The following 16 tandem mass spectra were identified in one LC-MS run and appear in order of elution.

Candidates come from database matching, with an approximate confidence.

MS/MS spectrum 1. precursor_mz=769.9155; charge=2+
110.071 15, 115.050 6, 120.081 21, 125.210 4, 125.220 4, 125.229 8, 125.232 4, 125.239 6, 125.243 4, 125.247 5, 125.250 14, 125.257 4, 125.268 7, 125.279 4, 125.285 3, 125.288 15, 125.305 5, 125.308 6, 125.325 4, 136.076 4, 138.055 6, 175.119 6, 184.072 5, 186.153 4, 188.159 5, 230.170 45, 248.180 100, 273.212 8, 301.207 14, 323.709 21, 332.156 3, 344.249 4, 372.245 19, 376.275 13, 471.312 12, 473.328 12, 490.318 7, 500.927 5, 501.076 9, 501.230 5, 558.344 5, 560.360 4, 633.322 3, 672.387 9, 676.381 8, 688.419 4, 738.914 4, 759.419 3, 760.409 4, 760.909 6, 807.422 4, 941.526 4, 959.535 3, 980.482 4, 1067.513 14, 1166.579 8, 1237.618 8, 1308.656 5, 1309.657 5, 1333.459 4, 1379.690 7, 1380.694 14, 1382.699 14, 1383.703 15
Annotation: 175.12 [y1], 980.48 [y10], 1067.51 [y11], 1166.58 [y12], 1237.62 [y13], 301.21 [b1], 372.25 [b2], 471.31 [b3], 558.34 [b4], 672.39 [b6], 959.54 [b9], 332.16 [y3-NH3], 941.53 [b9-H2O], 273.21 [a1], 344.25 [a2], 760.41 [prec-H2O 2+], 230.17 [whole tag], 760.91 [prec-H2O 2+ isotope]
Possible peptides:
1. [+229.1629]-AAVSGGVSTVMSSR as its M+1 isotope [99%]
Formula: C60[13C]4H113N18[15N]O22S
Bonds covered: 7 of 13
Protein's organism: Gadus morhua

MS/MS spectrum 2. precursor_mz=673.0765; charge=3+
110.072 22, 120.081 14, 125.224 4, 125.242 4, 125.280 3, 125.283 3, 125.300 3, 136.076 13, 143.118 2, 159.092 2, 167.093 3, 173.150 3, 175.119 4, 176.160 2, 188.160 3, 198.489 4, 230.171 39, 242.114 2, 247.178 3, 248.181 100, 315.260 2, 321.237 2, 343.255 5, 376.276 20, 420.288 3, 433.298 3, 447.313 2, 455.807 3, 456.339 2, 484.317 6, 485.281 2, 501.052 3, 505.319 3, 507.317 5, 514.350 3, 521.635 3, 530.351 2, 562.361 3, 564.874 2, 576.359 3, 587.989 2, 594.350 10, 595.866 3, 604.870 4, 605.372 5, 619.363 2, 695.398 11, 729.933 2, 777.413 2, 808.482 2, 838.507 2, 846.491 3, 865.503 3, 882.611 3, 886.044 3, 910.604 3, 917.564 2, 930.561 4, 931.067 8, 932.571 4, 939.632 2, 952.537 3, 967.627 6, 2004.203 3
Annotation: 376.28 [y1], 507.32 [y2], 594.35 [y3], 695.40 [y4], 808.48 [y5], 865.50 [y6], 952.54 [y7], 420.29 [b6 2+], 910.60 [b7], 455.81 [b7 2+], 967.63 [b8], 484.32 [b8 2+], 576.36 [b10 2+], 604.87 [b11 2+], 595.87 [b11-H2O 2+], 882.61 [a7], 939.63 [a8], 242.11 [int. GPS], 230.17 [whole tag], 605.37 [b11 2+ isotope]
Possible peptides:
1. [+229.1629]-RVAIIGAGPSGLTSMK[+229.1629] as its M+1 isotope [99%]
Formula: C83[13C]8H160N22[15N]2O24S
Bonds covered: 10 of 15

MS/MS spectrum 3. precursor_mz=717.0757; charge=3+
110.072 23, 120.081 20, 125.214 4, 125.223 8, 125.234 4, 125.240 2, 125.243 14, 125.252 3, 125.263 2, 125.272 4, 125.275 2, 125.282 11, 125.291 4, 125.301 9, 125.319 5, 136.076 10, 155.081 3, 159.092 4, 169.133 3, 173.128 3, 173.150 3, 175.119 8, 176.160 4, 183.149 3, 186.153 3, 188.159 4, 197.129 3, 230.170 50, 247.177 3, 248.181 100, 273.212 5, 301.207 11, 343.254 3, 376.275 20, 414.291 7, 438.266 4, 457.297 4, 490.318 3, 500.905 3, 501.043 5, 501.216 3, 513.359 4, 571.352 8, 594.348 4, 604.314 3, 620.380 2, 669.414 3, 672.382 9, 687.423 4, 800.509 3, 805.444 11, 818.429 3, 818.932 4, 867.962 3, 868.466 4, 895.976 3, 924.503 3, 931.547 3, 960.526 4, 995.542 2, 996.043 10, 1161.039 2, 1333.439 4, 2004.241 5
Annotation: 376.28 [y1], 594.35 [y3], 805.44 [y5], 818.43 [y12 2+], 867.96 [y13 2+], 924.50 [y14 2+], 301.21 [b1], 414.29 [b2], 513.36 [b3], 687.42 [b5], 800.51 [b6], 931.55 [b7], 672.38 [b10 2+], 669.41 [b5-H2O], 273.21 [a1], 230.17 [whole tag], 818.93 [y12 2+ isotope], 868.47 [y13 2+ isotope]
Possible peptides:
1. [+229.1629]-AIVSSLMQQRPNSMK[+229.1629] as its M+1 isotope [99%]
Formula: C86[13C]8H164N24[15N]2O26S2
Bonds covered: 9 of 14
Protein's organism: Gadus morhua

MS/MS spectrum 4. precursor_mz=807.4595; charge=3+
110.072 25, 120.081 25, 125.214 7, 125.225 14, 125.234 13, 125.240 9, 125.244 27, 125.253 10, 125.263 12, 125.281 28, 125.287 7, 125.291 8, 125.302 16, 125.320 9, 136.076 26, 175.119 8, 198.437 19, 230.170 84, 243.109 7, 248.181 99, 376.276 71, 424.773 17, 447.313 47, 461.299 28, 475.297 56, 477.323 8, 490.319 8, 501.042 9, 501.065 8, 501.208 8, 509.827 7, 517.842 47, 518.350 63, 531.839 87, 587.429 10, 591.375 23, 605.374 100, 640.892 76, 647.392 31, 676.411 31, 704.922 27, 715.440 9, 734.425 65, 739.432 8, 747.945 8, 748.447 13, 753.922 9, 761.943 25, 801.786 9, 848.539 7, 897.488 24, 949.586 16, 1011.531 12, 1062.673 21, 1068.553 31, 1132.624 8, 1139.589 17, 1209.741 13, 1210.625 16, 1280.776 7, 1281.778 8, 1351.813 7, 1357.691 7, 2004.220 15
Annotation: 376.28 [y1], 447.31 [y2], 518.35 [y3], 647.39 [y4], 734.43 [y5], 897.49 [y6], 1011.53 [y7], 1068.55 [y8], 1139.59 [y9], 1210.63 [y10], 1357.69 [y11], 587.43 [b1], 848.54 [b3], 424.77 [b3 2+], 949.59 [b4], 475.30 [b4 2+], 1062.67 [b5], 531.84 [b5 2+], 1209.74 [b6], 605.37 [b6 2+], 1280.78 [b7], 640.89 [b7 2+], 1351.81 [b8], 676.41 [b8 2+], 704.92 [b9 2+], 761.94 [b10 2+], 243.11 [int. AGN], 120.08 [immonium F], 136.08 [immonium Y], 230.17 [whole tag], 1281.78 [b7 isotope]
Possible peptides:
1. [+229.1629]-K[+229.1629]FNTLFAAGNYSEAAK[+229.1629] as its M+1 isotope [99%]
Formula: C103[13C]12H178N23[15N]3O30
Bonds covered: 14 of 15
Protein's organism: Gadus morhua

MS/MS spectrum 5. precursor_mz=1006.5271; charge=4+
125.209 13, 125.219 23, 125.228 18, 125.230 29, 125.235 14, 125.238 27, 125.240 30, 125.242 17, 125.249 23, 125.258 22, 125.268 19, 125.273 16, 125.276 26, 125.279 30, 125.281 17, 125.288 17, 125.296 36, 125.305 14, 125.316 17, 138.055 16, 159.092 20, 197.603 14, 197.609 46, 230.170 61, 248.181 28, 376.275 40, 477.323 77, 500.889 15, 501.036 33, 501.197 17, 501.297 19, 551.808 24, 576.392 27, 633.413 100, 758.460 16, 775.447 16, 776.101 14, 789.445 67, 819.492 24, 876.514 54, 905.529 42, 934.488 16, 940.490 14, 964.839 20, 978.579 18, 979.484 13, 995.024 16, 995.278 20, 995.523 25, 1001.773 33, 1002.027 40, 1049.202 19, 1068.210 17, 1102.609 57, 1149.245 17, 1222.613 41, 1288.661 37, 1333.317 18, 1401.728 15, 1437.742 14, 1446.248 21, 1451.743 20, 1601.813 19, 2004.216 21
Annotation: 376.28 [y1], 477.32 [y2], 576.39 [y3], 633.41 [y4], 819.49 [y5], 876.51 [y6], 1102.61 [y8], 551.81 [y8 2+], 1222.61 [y21 2+], 501.30 [b2], 979.48 [b5], 789.45 [b8 2+], 1049.20 [b23 3+], 1601.81 [b24 2+], 1068.21 [b24 3+], 1149.25 [b26 3+], 1451.74 [b21-NH3 2+], 1001.77 [prec-NH3 4+], 159.09 [immonium W], 230.17 [whole tag], 1002.03 [prec-NH3 4+ isotope]
Possible peptides:
1. [+229.1629]-RDYWEQLK[+229.1629]PASGRPLC[+57.0215]PSMSTPEGWGVTK[+229.1629] as its M+2 isotope [90%]
Formula: C171[13C]12H285N44[15N]3O50S2
Bonds covered: 10 of 28
Protein's organism: Gadus morhua

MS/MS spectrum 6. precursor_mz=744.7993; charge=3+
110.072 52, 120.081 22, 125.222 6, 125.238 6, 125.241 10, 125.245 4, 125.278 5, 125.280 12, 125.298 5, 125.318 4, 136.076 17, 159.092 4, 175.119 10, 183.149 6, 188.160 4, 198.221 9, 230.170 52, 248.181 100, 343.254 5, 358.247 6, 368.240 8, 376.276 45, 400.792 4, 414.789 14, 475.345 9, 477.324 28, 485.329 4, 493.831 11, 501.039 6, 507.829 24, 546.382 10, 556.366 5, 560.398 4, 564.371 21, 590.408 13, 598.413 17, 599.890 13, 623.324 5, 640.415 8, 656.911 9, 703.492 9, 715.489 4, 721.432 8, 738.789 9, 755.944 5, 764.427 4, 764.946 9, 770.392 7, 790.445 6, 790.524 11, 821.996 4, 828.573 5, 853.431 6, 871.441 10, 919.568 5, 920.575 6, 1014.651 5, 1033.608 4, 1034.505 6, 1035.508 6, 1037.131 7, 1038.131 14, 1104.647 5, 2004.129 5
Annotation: 376.28 [y1], 477.32 [y2], 590.41 [y3], 703.49 [y4], 790.52 [y5], 919.57 [y6], 1033.61 [y7], 1104.65 [y8], 715.49 [b2], 358.25 [b2 2+], 828.57 [b3], 414.79 [b3 2+], 1014.65 [b4], 507.83 [b4 2+], 564.37 [b5 2+], 599.89 [b6 2+], 656.91 [b7 2+], 721.43 [b8 2+], 764.95 [b9 2+], 755.94 [b9-H2O 2+], 738.79 [prec-NH3 3+], 159.09 [immonium W], 230.17 [whole tag], 920.58 [y6 isotope]
Possible peptides:
1. [+229.1629]-K[+229.1629]QLWLANESLITK[+229.1629] as its M+1 isotope [99%]
Formula: C95[13C]12H178N21[15N]3O26
Bonds covered: 11 of 12
Protein's organism: Gadus morhua

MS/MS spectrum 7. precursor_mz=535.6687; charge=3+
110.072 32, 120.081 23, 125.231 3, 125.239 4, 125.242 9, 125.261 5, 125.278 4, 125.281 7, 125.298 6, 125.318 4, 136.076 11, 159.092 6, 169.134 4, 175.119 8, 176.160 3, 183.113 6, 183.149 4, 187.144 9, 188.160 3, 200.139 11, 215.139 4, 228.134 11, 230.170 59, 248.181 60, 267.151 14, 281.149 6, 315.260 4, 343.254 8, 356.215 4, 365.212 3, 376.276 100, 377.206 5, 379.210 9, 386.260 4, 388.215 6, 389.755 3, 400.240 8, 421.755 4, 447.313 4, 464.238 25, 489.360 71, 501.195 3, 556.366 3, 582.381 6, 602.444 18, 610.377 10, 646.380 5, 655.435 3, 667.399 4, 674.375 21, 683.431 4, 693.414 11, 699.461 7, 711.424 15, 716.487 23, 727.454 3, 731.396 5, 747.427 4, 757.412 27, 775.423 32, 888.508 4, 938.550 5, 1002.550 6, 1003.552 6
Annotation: 376.28 [y1], 489.36 [y2], 602.44 [y3], 716.49 [y4], 377.21 [b1], 464.24 [b2], 674.38 [b4], 775.42 [b5], 888.51 [b6], 1002.55 [b7], 699.46 [y4-NH3], 400.24 [b2-CH4SO], 610.38 [b4-CH4SO], 711.42 [b5-CH4SO], 757.41 [b5-H2O], 938.55 [b7-CH4SO], 646.38 [a4], 747.43 [a5], 187.14 [int. LT-CO], 200.14 [int. IN-CO], 215.14 [int. LT], 228.13 [int. IN], 230.17 [whole tag], 1003.55 [b7 isotope]
Possible peptides:
1. [+229.1629]-M[+15.9949]SPLTINLIK[+229.1629] as its M+1 isotope [99%]
Formula: C67[13C]8H132N14[15N]2O19S
Bonds covered: 8 of 9
Protein's organism: Gadus morhua

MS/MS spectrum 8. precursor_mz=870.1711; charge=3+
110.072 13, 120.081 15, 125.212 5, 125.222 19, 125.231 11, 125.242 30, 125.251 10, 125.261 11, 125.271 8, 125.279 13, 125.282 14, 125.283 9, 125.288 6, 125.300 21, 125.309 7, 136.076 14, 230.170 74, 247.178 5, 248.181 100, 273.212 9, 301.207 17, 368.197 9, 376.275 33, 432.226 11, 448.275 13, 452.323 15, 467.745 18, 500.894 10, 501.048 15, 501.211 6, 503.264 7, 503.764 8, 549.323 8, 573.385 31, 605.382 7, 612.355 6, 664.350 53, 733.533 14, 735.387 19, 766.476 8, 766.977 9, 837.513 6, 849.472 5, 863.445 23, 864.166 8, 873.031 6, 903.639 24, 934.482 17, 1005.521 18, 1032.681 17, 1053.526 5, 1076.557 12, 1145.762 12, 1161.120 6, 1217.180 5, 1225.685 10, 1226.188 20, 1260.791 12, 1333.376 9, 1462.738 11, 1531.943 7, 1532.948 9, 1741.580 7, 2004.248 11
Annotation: 376.28 [y1], 733.53 [y2], 903.64 [y4], 452.32 [y4 2+], 1032.68 [y5], 1145.76 [y6], 573.39 [y6 2+], 1260.79 [y7], 1531.94 [y10], 766.48 [y10 2+], 837.51 [y12 2+], 873.03 [y13 2+], 301.21 [b1], 448.28 [b2], 549.32 [b3], 664.35 [b4], 735.39 [b5], 863.45 [b6], 934.48 [b7], 1005.52 [b8], 1076.56 [b9], 1462.74 [b13], 273.21 [a1], 864.17 [prec-NH3 3+], 120.08 [immonium F], 230.17 [whole tag], 766.98 [y10 2+ isotope], 1532.95 [y10 isotope]
Possible peptides:
1. [+229.1629]-AFTDAQAAAGTLDIEGIK[+229.1629]K[+229.1629] as its M+1 isotope [99%]
Formula: C108[13C]12H198N25[15N]3O35
Bonds covered: 15 of 18
Protein's organism: Gadus morhua

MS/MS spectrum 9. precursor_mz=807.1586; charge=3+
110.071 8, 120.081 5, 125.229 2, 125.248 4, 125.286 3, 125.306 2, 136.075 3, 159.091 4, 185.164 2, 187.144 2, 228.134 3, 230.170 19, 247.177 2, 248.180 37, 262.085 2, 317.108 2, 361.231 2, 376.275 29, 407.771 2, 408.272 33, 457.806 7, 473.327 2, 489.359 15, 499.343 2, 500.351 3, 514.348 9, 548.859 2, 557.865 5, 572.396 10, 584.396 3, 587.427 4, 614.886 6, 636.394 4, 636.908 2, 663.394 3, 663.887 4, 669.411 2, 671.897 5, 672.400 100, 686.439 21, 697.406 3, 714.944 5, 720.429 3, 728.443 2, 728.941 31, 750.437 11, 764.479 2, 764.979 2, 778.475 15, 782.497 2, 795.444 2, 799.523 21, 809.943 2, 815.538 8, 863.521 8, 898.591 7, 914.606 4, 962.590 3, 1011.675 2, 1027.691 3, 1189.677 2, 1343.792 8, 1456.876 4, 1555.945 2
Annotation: 376.28 [y1], 489.36 [y2], 636.39 [y3], 750.44 [y4], 863.52 [y5], 962.59 [y6], 587.43 [b1], 815.54 [b3], 408.27 [b3 2+], 914.61 [b4], 457.81 [b4 2+], 1027.69 [b5], 514.35 [b5 2+], 557.87 [b6 2+], 614.89 [b7 2+], 1343.79 [b8], 672.40 [b8 2+], 1456.88 [b9], 728.94 [b9 2+], 1555.95 [b10], 778.48 [b10 2+], 572.40 [y3-CH4SO], 686.44 [y4-CH4SO], 799.52 [y5-CH4SO], 898.59 [y6-CH4SO], 1011.68 [y7-CH4SO], 548.86 [b6-H2O 2+], 663.39 [b8-H2O 2+], 663.89 [b8-NH3 2+], 720.43 [b9-NH3 2+], 228.13 [int. IN], 262.09 [int. NM[+15.9949]], 317.11 [int. SND], 230.17 [whole tag]
Possible peptides:
1. [+229.1629]-K[+229.1629]LDVLSNDLVINM[+15.9949]IK[+229.1629] as its M+1 isotope [99%]
Formula: C100[13C]12H195N22[15N]3O30S
Bonds covered: 13 of 14
Protein's organism: Gadus morhua

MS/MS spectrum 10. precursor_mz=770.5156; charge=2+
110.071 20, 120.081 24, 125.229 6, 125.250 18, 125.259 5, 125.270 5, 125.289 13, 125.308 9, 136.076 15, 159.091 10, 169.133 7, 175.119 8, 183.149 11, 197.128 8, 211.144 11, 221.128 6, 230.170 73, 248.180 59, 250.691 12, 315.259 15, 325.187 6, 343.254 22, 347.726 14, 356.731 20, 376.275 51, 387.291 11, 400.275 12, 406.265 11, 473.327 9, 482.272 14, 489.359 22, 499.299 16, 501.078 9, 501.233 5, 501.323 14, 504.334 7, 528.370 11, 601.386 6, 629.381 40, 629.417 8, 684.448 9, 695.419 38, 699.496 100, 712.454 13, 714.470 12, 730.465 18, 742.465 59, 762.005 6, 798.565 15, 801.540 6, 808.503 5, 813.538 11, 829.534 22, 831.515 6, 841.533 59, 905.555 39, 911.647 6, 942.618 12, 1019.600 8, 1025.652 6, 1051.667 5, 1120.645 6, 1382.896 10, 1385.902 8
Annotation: 376.28 [y1], 489.36 [y2], 699.50 [y4], 798.57 [y5], 911.65 [y6], 343.25 [b1], 400.28 [b2], 501.32 [b3], 629.38 [b4], 742.47 [b5], 841.53 [b6], 1051.67 [b8], 315.26 [a1], 473.33 [a3], 601.39 [a4], 714.47 [a5], 813.54 [a6], 762.01 [prec-NH3 2+], 230.17 [whole tag]
Possible peptides:
1. [+229.1629]-LGTQLVPIIK[+229.1629] [99%]
Formula: C67[13C]8H132N14[15N]2O17
Bonds covered: 8 of 9
Protein's organism: Gadus morhua
Termini: one end was not made by the enzyme

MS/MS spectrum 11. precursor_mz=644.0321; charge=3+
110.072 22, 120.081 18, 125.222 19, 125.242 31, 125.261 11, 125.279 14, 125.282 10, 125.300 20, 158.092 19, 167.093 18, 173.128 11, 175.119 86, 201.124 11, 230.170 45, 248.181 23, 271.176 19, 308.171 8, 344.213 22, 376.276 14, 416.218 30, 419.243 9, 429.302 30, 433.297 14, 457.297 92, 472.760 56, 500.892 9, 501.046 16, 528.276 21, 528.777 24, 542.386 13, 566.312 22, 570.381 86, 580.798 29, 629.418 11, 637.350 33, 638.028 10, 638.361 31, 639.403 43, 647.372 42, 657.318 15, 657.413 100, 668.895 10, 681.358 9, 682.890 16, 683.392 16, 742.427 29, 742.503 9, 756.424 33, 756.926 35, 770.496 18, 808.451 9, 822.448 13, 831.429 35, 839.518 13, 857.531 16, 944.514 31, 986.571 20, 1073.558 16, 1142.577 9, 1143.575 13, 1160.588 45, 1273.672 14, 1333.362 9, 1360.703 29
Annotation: 175.12 [y1], 419.24 [y3], 566.31 [y4], 637.35 [y5], 831.43 [y6], 416.22 [y6 2+], 944.51 [y7], 472.76 [y7 2+], 1073.56 [y8], 1160.59 [y9], 580.80 [y9 2+], 1273.67 [y10], 1360.70 [y11], 822.45 [y14 2+], 344.21 [b2], 457.30 [b3], 570.38 [b4], 657.41 [b5], 770.50 [b6], 857.53 [b7], 986.57 [b8], 647.37 [b10 2+], 682.89 [b11 2+], 756.42 [b12 2+], 158.09 [y1-NH3], 271.18 [y2-NH3], 528.28 [y8-H2O 2+], 1142.58 [y9-H2O], 639.40 [b5-H2O], 839.52 [b7-H2O], 429.30 [a3], 542.39 [a4], 629.42 [a5], 742.50 [a6], 638.03 [prec-H2O 3+], 638.36 [prec-NH3 3+], 173.13 [int. LS-CO], 201.12 [int. LS], 308.17 [int. LH[+57.0215]], 110.07 [immonium H], 120.08 [immonium F], 230.17 [whole tag], 528.78 [y8-H2O 2+ isotope], 683.39 [b11 2+ isotope], 756.93 [b12 2+ isotope]
Possible peptides:
1. [+229.1629]-GGLLSLSELH[+57.0215]AFMLR [90%]
Formula: C84[13C]4H145N22[15N]O23S
Bonds covered: 13 of 14

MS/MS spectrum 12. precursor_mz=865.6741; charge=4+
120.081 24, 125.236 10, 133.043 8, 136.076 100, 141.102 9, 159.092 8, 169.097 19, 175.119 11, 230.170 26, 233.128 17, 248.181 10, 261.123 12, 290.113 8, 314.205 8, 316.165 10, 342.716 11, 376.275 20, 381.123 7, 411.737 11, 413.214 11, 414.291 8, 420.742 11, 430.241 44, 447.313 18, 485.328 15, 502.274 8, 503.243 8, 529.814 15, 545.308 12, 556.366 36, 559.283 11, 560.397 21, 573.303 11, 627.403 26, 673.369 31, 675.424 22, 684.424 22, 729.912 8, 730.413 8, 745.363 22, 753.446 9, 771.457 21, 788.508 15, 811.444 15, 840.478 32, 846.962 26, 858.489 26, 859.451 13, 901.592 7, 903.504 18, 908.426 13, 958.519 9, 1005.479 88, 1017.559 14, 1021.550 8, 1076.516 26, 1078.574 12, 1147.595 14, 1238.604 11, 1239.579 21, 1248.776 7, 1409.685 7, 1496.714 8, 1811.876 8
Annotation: 175.12 [y1], 430.24 [y4], 559.28 [y5], 745.36 [y6], 908.43 [y7], 1005.48 [y8], 503.24 [y8 2+], 1076.52 [y9], 1239.58 [y10], 1409.69 [y12], 1496.71 [y13], 1811.88 [y16], 414.29 [b2], 485.33 [b3], 556.37 [b4], 627.40 [b5], 684.42 [b6], 771.46 [b7], 858.49 [b8], 1021.55 [b9], 1078.57 [b10], 1238.60 [b11], 316.17 [y3-NH3], 413.21 [y4-NH3], 753.45 [b7-H2O], 840.48 [b8-H2O], 141.10 [int. PA-CO], 169.10 [int. PA], 233.13 [int. PY-CO], 261.12 [int. PY], 381.12 [int. YGC[+57.0215]], 573.30 [int. PAFSGL], 120.08 [immonium F], 133.04 [immonium C(cam)], 136.08 [immonium Y], 159.09 [immonium W], 230.17 [whole tag]
Possible peptides:
1. [+229.1629]-LAAAAGSSYGC[+57.0215]YFVPAFSGLYAPYWEPSAR as its M+1 isotope [99%]
Formula: C160[13C]4H229N36[15N]O44S
Bonds covered: 21 of 29
Protein's organism: Gadus morhua

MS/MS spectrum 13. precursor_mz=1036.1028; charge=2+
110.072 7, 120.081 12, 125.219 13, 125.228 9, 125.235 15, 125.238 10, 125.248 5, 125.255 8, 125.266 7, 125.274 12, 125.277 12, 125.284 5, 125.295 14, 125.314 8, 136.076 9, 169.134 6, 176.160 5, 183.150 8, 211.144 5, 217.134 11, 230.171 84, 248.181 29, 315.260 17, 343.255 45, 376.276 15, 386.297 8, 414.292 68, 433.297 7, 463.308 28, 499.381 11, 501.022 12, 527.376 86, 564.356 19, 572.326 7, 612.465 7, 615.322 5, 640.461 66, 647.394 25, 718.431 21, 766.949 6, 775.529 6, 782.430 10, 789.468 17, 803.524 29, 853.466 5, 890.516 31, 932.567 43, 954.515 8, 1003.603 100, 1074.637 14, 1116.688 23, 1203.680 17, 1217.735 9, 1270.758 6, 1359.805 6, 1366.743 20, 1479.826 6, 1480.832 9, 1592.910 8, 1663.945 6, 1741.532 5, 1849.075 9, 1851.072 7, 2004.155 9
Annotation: 463.31 [y2], 564.36 [y3], 782.43 [y5], 853.47 [y6], 954.52 [y7], 343.26 [b1], 414.29 [b2], 527.38 [b3], 640.46 [b4], 803.52 [b5], 932.57 [b6], 1003.60 [b7], 1116.69 [b8], 1217.74 [b9], 1359.81 [b11], 647.39 [y4-CH4SO], 718.43 [y5-CH4SO], 789.47 [y6-CH4SO], 890.52 [y7-CH4SO], 1074.64 [y9-CH4SO], 1203.68 [y10-CH4SO], 1366.74 [y11-CH4SO], 1479.83 [y12-CH4SO], 1592.91 [y13-CH4SO], 1663.95 [y14-CH4SO], 1270.76 [b10-H2O], 315.26 [a1], 386.30 [a2], 499.38 [a3], 612.47 [a4], 775.53 [a5], 136.08 [immonium Y], 230.17 [whole tag], 1480.83 [y12-CH4SO isotope]
Possible peptides:
1. [+229.1629]-LALLYEAITAAM[+15.9949]TK[+229.1629]S as its M+1 isotope [99%]
Formula: C88[13C]8H162N18[15N]2O27S
Bonds covered: 13 of 14
Protein's organism: Gadus morhua

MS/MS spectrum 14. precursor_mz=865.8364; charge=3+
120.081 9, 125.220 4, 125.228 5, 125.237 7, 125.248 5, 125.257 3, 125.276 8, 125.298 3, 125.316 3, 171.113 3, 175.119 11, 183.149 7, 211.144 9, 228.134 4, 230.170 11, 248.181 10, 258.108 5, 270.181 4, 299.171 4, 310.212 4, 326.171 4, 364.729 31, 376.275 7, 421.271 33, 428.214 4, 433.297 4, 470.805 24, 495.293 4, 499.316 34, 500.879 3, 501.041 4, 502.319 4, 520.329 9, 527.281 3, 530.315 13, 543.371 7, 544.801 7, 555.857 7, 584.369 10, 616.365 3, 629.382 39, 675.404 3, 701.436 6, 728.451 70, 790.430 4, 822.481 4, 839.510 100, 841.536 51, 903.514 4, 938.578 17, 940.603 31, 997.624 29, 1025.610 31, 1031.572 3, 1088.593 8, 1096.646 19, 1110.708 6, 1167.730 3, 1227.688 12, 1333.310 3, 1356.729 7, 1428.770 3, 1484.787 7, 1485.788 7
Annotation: 175.12 [y1], 839.51 [y8], 938.58 [y9], 1025.61 [y10], 1096.65 [y11], 1227.69 [y12], 1356.73 [y13], 1484.79 [y15], 530.32 [b4], 629.38 [b5], 728.45 [b6], 841.54 [b7], 940.60 [b8], 997.62 [b9], 1110.71 [b10], 1167.73 [b11], 822.48 [y8-NH3], 790.43 [y16-H2O 2+], 502.32 [a4], 171.11 [int. GL], 183.15 [int. PL-CO], 211.14 [int. PL], 228.13 [int. GLG], 258.11 [int. GAE], 270.18 [int. LVG], 299.17 [int. GLGA], 310.21 [int. VPL], 495.29 [int. PLVNA], 230.17 [whole tag], 1485.79 [y15 isotope]
Possible peptides:
1. [+229.1629]-SGGVVVLVGLGAEMASVPLVNAAVR as its M+1 isotope [95%]
Formula: C112[13C]4H201N30[15N]O33S
Bonds covered: 15 of 24
Protein's organism: Gadus morhua

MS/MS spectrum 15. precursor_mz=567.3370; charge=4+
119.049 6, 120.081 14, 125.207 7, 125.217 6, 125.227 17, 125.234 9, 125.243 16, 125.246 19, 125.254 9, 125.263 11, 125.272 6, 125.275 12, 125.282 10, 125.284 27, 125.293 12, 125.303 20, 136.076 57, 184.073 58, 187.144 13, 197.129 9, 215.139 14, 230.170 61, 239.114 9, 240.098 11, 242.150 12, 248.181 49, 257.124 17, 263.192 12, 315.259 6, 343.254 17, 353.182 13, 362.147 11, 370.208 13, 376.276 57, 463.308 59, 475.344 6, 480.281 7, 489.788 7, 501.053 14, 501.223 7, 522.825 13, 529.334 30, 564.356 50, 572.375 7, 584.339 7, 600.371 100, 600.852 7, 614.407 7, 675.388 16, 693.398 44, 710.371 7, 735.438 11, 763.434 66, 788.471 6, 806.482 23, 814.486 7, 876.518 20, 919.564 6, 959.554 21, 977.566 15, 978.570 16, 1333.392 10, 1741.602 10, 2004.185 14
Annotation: 376.28 [y1], 463.31 [y2], 564.36 [y3], 693.40 [y4], 806.48 [y5], 919.56 [y6], 343.25 [b1], 529.33 [b2], 600.37 [b3], 763.43 [b4], 876.52 [b5], 977.57 [b6], 675.39 [y4-H2O], 788.47 [y5-H2O], 959.55 [b6-H2O], 315.26 [a1], 572.38 [a3], 735.44 [a4], 187.14 [int. LT-CO], 197.13 [int. LT-H2O], 215.14 [int. LT], 242.15 [int. IQ], 257.12 [int. QQ], 370.21 [int. IQQ], 136.08 [immonium Y], 230.17 [whole tag], 978.57 [b6 isotope]
Possible peptides:
1. [+229.1629]-LWAYLTIQQLLETSK[+229.1629] as its M+1 isotope [98%]
Formula: C101[13C]8H175N21[15N]2O28
Bonds covered: 12 of 14

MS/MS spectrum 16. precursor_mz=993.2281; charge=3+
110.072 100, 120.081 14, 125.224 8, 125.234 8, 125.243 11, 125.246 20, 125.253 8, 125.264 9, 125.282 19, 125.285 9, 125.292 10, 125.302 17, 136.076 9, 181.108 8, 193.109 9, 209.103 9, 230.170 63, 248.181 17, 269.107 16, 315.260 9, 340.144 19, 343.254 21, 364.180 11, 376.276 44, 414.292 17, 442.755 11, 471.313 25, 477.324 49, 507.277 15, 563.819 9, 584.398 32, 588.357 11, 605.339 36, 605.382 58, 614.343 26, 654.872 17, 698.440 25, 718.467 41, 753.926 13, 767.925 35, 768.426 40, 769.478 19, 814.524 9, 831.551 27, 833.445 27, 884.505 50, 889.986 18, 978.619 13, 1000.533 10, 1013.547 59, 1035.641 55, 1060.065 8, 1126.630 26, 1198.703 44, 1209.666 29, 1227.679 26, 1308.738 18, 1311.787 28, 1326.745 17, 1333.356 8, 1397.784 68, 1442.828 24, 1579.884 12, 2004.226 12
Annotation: 376.28 [y1], 477.32 [y2], 605.38 [y3], 718.47 [y4], 831.55 [y5], 978.62 [y6], 1035.64 [y7], 1198.70 [y8], 1311.79 [y9], 1442.83 [y10], 1579.88 [y11], 343.25 [b1], 414.29 [b2], 471.31 [b3], 584.40 [b4], 698.44 [b5], 769.48 [b6], 884.51 [b7], 1013.55 [b8], 1126.63 [b9], 1227.68 [b10], 1326.75 [b11], 1397.78 [b12], 767.93 [b13 2+], 833.45 [b14 2+], 889.99 [b15 2+], 588.36 [y3-NH3], 814.52 [y5-NH3], 1209.67 [b10-H2O], 1308.74 [b11-H2O], 315.26 [a1], 181.11 [int. AH-CO], 209.10 [int. AH], 269.11 [int. HM], 340.14 [int. AHM], 110.07 [immonium H], 120.08 [immonium F], 136.08 [immonium Y], 230.17 [whole tag], 768.43 [b13 2+ isotope]
Possible peptides:
1. [+229.1629]-LAGINADELTVAHMLYGFLIQTK[+229.1629] as its M+1 isotope [99%]
Formula: C131[13C]8H224N30[15N]2O37S
Bonds covered: 22 of 22
Protein's organism: Gadus morhua

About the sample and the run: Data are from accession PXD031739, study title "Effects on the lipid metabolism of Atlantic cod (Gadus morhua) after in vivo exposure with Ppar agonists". Origin (species): Gadus morhua. Juvenile male Atlantic cod were injected with the Ppar agonists WY-14,643 or GW501516 at low and high dose, or with solvent control. Liver proteomics with TMT 10-plex labelling was used to study effects on lipid metabolism. Recorded for this sample: material: liver. The digest was prepared with trypsin. The instrument in this experiment was Q Exactive; ions were fragmented by HCD.